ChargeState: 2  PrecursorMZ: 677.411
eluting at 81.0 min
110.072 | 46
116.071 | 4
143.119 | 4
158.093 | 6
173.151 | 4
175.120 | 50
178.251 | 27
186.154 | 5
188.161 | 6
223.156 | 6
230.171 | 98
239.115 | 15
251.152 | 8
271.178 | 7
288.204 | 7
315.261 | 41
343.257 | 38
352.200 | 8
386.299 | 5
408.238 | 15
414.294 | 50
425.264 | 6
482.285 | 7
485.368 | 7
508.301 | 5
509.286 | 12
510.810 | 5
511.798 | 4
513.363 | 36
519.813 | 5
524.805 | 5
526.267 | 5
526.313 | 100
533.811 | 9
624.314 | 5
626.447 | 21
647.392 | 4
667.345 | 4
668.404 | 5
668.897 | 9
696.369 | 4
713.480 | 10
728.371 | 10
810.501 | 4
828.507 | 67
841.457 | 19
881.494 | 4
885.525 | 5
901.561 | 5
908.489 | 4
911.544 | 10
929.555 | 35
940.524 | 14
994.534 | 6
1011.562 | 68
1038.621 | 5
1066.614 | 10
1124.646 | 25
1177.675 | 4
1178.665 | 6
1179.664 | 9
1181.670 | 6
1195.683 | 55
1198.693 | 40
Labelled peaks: 175.12 -> y1; 288.20 -> y2; 425.26 -> y3; 526.31 -> y4; 728.37 -> y6; 841.46 -> y7; 940.52 -> y8; 1011.56 -> y9; 343.26 -> b1; 414.29 -> b2; 513.36 -> b3; 626.45 -> b4; 713.48 -> b5; 828.51 -> b6; 929.56 -> b7; 1066.61 -> b8; 533.81 -> b8^2; 158.09 -> y1-17; 271.18 -> y2-17; 408.24 -> y3-17; 508.30 -> y4-18; 509.29 -> y4-17; 624.31 -> y5-17; 994.53 -> y9-17; 810.50 -> b6-18; 911.54 -> b7-18; 524.81 -> b8-18^2; 315.26 -> a1; 386.30 -> a2; 485.37 -> a3; 901.56 -> a7; 1038.62 -> a8; 668.40 -> parent-18^2; 668.90 -> parent-17^2; 223.16 -> int(HL-28); 239.12 -> int(TH); 251.15 -> int(HL); 352.20 -> int(THL); 110.07 -> imm(H); 230.17 -> cleaved tag
Best candidate: (tmt)-IAVLSDTHLR, very high, 99%
Calculated mass: 1352.7979 Da
Cleavages seen: 9 of 9
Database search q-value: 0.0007

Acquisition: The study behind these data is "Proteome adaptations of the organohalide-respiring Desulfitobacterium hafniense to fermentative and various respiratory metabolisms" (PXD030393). Species sampled: Desulfitobacterium hafniense DCB-2. Experimental condition: strain: DCB-2; material: cells; extract: OFF-Gel peptide fraction; fraction: 10. Digestion of the proteins employed trypsin. The measurements used Orbitrap Fusion Lumos as the mass spectrometer and HCD for fragmentation.